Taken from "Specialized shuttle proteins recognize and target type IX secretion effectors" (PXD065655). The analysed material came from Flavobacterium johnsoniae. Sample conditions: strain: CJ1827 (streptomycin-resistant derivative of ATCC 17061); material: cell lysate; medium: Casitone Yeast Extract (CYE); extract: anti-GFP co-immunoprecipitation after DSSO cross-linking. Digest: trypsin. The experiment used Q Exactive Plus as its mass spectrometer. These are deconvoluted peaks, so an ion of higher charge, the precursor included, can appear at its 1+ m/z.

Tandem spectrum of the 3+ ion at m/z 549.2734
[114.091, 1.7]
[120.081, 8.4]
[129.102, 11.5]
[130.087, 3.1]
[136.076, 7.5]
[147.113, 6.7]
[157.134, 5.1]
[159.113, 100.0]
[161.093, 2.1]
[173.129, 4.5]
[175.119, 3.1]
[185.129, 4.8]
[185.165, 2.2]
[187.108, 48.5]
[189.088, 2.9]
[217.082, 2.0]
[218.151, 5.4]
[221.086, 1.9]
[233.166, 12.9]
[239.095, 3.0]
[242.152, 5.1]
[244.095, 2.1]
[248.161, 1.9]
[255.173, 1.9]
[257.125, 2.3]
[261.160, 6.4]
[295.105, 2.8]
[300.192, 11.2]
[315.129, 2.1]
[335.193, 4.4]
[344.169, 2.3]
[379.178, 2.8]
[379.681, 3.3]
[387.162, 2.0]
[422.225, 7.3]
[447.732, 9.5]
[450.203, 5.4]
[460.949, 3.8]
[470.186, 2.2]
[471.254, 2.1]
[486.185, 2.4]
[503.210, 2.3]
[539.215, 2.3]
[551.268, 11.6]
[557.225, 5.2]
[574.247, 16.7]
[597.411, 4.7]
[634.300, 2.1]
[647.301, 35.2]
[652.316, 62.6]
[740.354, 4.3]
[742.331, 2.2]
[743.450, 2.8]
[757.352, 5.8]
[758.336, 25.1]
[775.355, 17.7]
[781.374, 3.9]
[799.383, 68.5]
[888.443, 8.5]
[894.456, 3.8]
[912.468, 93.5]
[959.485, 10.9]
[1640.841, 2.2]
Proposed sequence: TSEANAIAIQGENEAK
How sure: very high, 99%
Mods: none
Elemental formula: C67H112N20O28
Theoretical neutral mass: 1644.7955 Da
Error: +1.7 ppm
Intensity explained: 24%
Cleavages seen: 9 of 15
Protein match: Flotillin (SAMN05444388_10855, A0A1M5R9L7)
Taxon: Flavobacterium johnsoniae
Precursor neutral mass: 1644.798 Da
Residues whose order the peaks leave open: T1-S2, E3-N5, G11-E14
Fragment annotation: y1 = 147.113, y2 = 218.151, y6 = 647.301, y7 = 775.355, y8 = 888.443, y9 = 959.485, b2 = 189.088, b5 = 503.210, b6 = 574.247, y1-H2O = 129.102, y1-NH3 = 130.087, y7-H2O = 757.352, y7-NH3 = 758.336, y7-H2O^2 = 379.178, b5-NH3 = 486.185, b6-NH3 = 557.225, b8-H2O = 740.354, a2 = 161.093, internal-ANA = 257.125, internal-EAN = 315.129